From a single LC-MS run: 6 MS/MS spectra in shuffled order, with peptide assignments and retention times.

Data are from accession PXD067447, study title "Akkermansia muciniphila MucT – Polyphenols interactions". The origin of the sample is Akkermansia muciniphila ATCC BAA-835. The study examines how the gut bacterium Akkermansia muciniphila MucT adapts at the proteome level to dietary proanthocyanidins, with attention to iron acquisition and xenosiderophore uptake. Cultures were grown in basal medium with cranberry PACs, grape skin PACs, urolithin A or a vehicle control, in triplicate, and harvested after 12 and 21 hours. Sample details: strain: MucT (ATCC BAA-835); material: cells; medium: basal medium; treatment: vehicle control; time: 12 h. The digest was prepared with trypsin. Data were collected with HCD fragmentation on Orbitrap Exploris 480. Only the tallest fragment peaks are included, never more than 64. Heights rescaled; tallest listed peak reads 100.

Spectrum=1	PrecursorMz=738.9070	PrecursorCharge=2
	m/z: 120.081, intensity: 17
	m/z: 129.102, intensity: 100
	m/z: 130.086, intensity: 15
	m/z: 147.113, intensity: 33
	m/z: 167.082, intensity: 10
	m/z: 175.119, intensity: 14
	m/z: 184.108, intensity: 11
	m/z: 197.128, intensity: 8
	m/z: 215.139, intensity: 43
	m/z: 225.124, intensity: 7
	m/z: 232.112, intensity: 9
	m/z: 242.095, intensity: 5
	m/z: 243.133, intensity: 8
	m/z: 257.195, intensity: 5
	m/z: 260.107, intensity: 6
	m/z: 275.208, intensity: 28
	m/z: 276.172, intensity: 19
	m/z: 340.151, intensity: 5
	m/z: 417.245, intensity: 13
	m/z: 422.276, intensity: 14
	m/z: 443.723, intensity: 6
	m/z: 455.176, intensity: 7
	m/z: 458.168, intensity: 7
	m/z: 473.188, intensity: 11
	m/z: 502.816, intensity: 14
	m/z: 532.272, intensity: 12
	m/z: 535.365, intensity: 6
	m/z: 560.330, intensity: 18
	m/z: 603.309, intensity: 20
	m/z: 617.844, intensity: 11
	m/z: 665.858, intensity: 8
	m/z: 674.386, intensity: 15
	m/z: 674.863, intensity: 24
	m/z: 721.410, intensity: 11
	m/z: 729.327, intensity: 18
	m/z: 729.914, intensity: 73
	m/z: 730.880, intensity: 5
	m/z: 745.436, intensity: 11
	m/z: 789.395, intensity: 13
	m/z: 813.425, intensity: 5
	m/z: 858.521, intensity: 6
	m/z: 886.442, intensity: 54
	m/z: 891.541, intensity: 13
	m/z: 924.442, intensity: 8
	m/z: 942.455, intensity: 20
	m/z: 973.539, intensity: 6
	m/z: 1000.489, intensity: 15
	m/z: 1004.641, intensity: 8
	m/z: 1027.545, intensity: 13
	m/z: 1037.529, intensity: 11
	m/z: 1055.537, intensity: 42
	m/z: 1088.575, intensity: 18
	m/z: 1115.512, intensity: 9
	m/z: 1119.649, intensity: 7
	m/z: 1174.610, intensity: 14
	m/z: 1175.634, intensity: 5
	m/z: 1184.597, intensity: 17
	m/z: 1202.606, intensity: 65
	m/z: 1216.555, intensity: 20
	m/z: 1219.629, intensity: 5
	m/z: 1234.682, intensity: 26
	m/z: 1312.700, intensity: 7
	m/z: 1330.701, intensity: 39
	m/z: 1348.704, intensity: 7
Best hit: EIDDIAREIFKK
Assignment confidence: very high, 99%
Competing matches: -
Fragment assignments: 147.113 -> y1 +K, 275.208 -> y2 +K, 422.276 -> y3 +F, 535.365 -> y4 +I, 891.541 -> y7 +ARE, 502.816 -> y8(2+) +I, 1119.649 -> y9 +D, 560.330 -> y9(2+), 1234.682 -> y10 +D, 617.844 -> y10(2+), 674.386 -> y11(2+) +I, 243.133 -> b2 +EI, 473.188 -> b4 +DD, 942.455 -> b8, 1055.537 -> b9 +I, 1202.606 -> b10 +F, 1330.701 -> b11 +K, 665.858 -> b11(2+), 129.102 -> y1-H2O, 130.086 -> y1-NH3, 257.195 -> y2-H2O, 225.124 -> b2-H2O, 340.151 -> b3-H2O, 455.176 -> b4-H2O, 924.442 -> b8-H2O, 1037.529 -> b9-H2O, 1184.597 -> b10-H2O, 1312.700 -> b11-H2O, 215.139 -> a2, 1027.545 -> a9, 1174.610 -> a10, 276.172 -> int FK, 120.081 -> Imm-F
Likely interfering peptide: QMTDNPWADIER (2+), giving 175.119 -> y1, 260.107 -> b2, 417.245 -> y3, 532.272 -> y4, 603.309 -> y5, 886.442 -> y7, 1000.489 -> y8, 1115.512 -> y9, 1216.555 -> y10
Retention time: 31.3 min

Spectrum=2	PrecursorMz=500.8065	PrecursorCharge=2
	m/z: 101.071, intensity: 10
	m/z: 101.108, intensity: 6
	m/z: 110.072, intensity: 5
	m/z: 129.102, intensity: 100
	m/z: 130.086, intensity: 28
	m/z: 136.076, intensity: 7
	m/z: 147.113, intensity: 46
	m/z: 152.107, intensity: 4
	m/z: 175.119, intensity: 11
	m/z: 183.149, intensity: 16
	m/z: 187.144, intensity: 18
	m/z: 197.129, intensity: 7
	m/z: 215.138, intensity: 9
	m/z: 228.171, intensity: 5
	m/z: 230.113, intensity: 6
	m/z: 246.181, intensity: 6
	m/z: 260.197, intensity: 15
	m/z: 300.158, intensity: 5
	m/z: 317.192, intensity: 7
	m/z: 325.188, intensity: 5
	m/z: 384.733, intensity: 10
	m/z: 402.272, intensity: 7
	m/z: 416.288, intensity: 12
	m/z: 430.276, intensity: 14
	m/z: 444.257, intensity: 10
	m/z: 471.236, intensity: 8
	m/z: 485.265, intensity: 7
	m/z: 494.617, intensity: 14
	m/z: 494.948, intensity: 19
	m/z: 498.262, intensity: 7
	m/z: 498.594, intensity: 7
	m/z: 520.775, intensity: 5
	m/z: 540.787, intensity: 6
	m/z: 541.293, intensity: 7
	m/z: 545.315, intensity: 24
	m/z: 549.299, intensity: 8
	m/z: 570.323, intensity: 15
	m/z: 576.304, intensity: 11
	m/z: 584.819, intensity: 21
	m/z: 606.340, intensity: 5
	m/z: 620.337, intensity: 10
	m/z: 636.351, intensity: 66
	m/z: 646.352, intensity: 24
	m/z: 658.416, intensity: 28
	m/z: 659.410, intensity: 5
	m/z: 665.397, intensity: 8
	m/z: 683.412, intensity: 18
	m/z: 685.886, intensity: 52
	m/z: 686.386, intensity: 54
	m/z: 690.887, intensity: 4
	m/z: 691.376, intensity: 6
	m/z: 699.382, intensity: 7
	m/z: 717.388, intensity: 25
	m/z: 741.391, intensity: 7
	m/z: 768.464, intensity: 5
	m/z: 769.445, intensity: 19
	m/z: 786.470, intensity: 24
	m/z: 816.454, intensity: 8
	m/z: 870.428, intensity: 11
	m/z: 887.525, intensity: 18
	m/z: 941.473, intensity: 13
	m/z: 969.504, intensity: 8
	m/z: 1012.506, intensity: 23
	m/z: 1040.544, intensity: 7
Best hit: LTQIEGIVK
Assignment confidence: very high, 99%
Competing matches: -
Fragment assignments: 147.113 -> y1 +K, 246.181 -> y2 +V, 416.288 -> y4 +GI, 658.416 -> y6 +IE, 786.470 -> y7 +Q, 887.525 -> y8 +T, 444.257 -> y8(2+), 215.138 -> b2 +LT, 129.102 -> y1-H2O, 130.086 -> y1-NH3, 228.171 -> y2-H2O, 768.464 -> y7-H2O, 769.445 -> y7-NH3, 384.733 -> y7-H2O(2+), 197.129 -> b2-H2O, 325.188 -> b3-H2O, 187.144 -> a2, 300.158 -> int IEG, 101.071 -> Imm-Q, 101.108 -> Imm-K
Likely interfering peptide: SGKTPVLVATDIAAR (3+), giving 175.119 -> y1, 317.192 -> y3, 430.276 -> y4, 570.323 -> b6, 646.352 -> y6, 683.412 -> b7, 717.388 -> y7, 816.454 -> y8
Retention time: 23.2 min

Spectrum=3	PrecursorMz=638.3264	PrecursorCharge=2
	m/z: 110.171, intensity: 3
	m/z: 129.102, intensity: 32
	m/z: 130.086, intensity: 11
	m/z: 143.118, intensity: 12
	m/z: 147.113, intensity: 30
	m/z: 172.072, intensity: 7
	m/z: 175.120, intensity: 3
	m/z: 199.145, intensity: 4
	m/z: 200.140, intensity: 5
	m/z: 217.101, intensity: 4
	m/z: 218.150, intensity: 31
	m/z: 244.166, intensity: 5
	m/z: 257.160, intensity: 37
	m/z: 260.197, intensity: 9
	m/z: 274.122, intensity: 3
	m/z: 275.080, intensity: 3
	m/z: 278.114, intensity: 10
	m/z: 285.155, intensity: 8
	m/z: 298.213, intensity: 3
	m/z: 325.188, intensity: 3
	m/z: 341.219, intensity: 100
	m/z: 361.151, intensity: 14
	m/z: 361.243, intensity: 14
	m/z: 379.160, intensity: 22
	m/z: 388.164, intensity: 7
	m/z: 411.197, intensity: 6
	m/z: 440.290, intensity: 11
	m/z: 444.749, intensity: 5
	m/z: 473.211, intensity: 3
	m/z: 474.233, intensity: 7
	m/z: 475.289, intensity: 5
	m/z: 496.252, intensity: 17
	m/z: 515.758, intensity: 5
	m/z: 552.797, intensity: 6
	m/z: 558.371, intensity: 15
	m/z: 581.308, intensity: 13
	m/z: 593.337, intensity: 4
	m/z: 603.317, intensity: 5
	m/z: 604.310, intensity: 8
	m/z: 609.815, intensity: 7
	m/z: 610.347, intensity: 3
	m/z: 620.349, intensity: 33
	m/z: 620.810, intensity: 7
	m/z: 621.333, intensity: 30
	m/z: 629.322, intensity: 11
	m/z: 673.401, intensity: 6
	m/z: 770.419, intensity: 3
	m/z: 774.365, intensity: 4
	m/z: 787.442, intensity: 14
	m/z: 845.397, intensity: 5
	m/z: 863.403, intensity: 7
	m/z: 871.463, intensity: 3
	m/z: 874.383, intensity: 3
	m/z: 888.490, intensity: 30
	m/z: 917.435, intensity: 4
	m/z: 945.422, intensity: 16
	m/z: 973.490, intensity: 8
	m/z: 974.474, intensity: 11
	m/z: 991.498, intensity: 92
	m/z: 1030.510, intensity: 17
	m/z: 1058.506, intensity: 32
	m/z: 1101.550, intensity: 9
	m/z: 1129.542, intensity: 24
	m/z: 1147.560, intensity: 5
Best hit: GGGICTNDRAIAK
Assignment confidence: very high, 99%
Competing matches: -
Fragment assignments: 147.113 -> y1 +K, 218.150 -> y2 +A, 558.371 -> y5 +RAI, 673.401 -> y6 +D, 787.442 -> y7 +N, 888.490 -> y8 +T, 444.749 -> y8(2+), 991.498 -> y9 +C, 496.252 -> y9(2+), 552.797 -> y10(2+) +I, 581.308 -> y11(2+) +G, 609.815 -> y12(2+) +G, 172.072 -> b3 +GGG, 285.155 -> b4 +I, 388.164 -> b5 +C, 874.383 -> b9, 945.422 -> b10 +A, 473.211 -> b10(2+), 1058.506 -> b11 +I, 1129.542 -> b12 +A, 129.102 -> y1-H2O, 130.086 -> y1-NH3, 200.140 -> y2-H2O, 770.419 -> y7-NH3, 871.463 -> y8-NH3, 973.490 -> y9-H2O, 974.474 -> y9-NH3, 257.160 -> a4, 1030.510 -> a11, 1101.550 -> a12, 629.322 -> parent-H2O(2+), 217.101 -> int IC, 274.122 -> int GIC
Retention time: 10.8 min

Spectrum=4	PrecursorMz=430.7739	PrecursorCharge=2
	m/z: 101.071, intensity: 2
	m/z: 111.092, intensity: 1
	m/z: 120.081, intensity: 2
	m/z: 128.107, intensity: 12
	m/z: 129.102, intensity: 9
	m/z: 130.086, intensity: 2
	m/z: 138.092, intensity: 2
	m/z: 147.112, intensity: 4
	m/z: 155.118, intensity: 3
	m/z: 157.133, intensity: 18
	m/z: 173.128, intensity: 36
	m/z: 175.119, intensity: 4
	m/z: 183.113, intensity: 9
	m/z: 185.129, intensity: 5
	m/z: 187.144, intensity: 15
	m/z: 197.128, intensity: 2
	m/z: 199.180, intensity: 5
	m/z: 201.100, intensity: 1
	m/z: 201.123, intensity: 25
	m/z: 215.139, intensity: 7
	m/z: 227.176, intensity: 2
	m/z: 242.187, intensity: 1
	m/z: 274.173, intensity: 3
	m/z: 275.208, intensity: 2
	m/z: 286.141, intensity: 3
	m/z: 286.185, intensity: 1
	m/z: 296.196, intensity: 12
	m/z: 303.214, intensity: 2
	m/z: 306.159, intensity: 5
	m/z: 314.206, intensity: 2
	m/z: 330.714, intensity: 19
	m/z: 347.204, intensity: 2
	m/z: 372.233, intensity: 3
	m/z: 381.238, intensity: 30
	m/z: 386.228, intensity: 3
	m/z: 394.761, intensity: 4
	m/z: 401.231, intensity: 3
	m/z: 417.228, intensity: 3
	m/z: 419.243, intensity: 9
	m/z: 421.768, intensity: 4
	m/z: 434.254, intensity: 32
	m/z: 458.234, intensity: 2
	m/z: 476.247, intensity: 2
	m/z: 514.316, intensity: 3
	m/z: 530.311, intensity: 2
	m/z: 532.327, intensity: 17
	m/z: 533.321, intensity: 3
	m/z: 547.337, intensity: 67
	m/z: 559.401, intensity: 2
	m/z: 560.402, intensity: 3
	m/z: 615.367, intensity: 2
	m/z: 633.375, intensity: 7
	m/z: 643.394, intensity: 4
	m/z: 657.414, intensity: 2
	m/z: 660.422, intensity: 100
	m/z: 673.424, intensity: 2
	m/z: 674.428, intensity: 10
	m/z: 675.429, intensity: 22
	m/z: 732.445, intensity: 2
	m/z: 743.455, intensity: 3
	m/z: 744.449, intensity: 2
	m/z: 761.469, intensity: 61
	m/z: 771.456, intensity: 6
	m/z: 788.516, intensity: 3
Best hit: VTLIMRK
Assignment confidence: very high, 99%
Competing matches: -
Fragment assignments: 147.112 -> y1 +K, 303.214 -> y2 +R, 434.254 -> y3 +M, 547.337 -> y4 +I, 274.173 -> y4(2+), 660.422 -> y5 +L, 330.714 -> y5(2+), 761.469 -> y6 +T, 381.238 -> y6(2+), 201.123 -> b2 +VT, 314.206 -> b3 +L, 129.102 -> y1-H2O, 130.086 -> y1-NH3, 286.185 -> y2-NH3, 417.228 -> y3-NH3, 530.311 -> y4-NH3, 643.394 -> y5-NH3, 743.455 -> y6-H2O, 744.449 -> y6-NH3, 372.233 -> y6-H2O(2+), 183.113 -> b2-H2O, 296.196 -> b3-H2O, 173.128 -> a2, 421.768 -> parent-H2O(2+), 187.144 -> int TL-CO, 197.128 -> int TL-H2O, 199.180 -> int LI-CO, 215.139 -> int TL, 227.176 -> int LI, 401.231 -> int IMR, 514.316 -> int LIMR
Retention time: 13.8 min

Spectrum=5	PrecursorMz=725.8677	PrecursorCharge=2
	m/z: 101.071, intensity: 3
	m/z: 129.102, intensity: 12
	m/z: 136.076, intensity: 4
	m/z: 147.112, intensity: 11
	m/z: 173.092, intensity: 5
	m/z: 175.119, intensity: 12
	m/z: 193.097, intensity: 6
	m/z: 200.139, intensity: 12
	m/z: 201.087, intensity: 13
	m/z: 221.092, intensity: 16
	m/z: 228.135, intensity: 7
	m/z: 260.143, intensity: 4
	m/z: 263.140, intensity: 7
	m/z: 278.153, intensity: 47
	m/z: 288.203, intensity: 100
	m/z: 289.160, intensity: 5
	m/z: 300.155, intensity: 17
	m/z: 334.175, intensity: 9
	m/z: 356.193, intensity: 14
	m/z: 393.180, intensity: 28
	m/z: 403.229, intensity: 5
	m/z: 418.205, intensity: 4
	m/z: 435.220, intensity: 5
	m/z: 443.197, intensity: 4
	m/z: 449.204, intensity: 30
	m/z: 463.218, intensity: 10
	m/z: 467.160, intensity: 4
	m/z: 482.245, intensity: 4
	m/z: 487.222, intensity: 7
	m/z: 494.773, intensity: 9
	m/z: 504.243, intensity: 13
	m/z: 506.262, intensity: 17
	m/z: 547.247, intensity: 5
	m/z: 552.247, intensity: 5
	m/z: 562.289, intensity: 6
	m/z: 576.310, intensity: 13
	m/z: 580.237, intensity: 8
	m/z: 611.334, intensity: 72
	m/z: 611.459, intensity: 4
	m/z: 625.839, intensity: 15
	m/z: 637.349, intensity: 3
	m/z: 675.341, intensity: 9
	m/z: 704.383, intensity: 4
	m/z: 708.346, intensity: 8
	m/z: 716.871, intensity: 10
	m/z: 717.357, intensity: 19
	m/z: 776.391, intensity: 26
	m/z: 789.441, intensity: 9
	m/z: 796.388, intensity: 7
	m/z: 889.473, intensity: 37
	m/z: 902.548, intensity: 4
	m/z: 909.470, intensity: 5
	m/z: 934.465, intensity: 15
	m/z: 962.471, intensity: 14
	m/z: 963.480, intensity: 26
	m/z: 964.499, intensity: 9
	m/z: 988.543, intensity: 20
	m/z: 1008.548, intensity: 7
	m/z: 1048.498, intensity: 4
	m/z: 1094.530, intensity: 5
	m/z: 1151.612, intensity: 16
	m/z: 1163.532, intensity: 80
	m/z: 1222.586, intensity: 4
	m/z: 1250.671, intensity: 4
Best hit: NDGRVIYTEDLR
Assignment confidence: very high, 99%
Competing matches: -
Fragment assignments: 175.119 -> y1 +R, 288.203 -> y2 +L, 403.229 -> y3 +D, 796.388 -> y6 +YTE, 909.470 -> y7 +I, 1008.548 -> y8 +V, 611.334 -> y10(2+) +GR, 443.197 -> b4, 1048.498 -> b9, 1163.532 -> b10 +D, 637.349 -> b6-H2O, 716.871 -> parent-H2O(2+), 717.357 -> parent-NH3(2+), 136.076 -> Imm-Y
Likely interfering peptide: AEVYVLTKEEGGR (2+), giving 201.087 -> b2, 289.160 -> y3, 300.155 -> b3, 418.205 -> y4, 463.218 -> b4, 547.247 -> y5, 562.289 -> b5, 675.341 -> y6, 776.391 -> y7, 889.473 -> y8, 988.543 -> y9, 1151.612 -> y10, 1250.671 -> y11
Retention time: 19.5 min

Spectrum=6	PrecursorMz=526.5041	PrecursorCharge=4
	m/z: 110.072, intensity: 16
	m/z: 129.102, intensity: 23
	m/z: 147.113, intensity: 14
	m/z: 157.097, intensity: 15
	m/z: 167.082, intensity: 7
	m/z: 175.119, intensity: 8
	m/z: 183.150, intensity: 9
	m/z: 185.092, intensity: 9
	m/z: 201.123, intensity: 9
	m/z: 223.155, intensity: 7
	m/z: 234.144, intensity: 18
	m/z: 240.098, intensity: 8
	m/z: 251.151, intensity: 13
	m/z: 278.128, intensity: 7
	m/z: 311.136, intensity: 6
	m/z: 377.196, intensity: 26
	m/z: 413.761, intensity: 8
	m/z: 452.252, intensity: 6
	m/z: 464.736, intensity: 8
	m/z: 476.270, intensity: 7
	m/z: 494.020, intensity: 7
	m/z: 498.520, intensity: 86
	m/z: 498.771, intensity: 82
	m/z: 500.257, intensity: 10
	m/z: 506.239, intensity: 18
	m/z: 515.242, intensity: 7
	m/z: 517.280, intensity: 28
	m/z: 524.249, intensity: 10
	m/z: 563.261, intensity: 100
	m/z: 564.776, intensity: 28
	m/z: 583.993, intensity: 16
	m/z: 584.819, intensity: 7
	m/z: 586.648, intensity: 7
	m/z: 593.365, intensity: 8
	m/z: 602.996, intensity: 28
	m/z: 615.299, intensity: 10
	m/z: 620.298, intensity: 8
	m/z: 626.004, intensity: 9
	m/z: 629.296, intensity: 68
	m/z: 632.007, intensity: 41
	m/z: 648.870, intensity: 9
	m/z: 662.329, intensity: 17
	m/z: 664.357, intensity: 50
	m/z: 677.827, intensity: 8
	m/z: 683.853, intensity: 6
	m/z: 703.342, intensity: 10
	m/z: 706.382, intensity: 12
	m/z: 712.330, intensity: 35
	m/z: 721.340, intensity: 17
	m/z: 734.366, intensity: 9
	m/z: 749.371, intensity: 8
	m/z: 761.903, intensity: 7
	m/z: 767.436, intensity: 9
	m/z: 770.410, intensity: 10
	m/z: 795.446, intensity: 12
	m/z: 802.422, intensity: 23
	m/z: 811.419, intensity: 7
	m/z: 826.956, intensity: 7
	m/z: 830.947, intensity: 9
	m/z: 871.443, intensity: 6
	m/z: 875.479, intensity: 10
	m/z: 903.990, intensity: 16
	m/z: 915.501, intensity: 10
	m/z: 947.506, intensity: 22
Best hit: DLSHAPLHGAEEPSVGEVCR
Assignment confidence: very high, 99%
Competing matches: -
Fragment assignments: 175.119 -> y1 +R, 278.128 -> y2 +C, 377.196 -> y3 +V, 506.239 -> y4 +E, 563.261 -> y5 +G, 662.329 -> y6 +V, 524.249 -> b5, 871.443 -> b8 +PLH, 464.736 -> b9(2+) +G, 500.257 -> b10(2+) +A, 564.776 -> b11(2+) +E, 629.296 -> b12(2+) +E, 677.827 -> b13(2+) +P, 721.340 -> b14(2+) +S, 620.298 -> b12-H2O(2+), 712.330 -> b14-H2O(2+), 201.123 -> a2, 110.072 -> Imm-H
Retention time: 22.1 min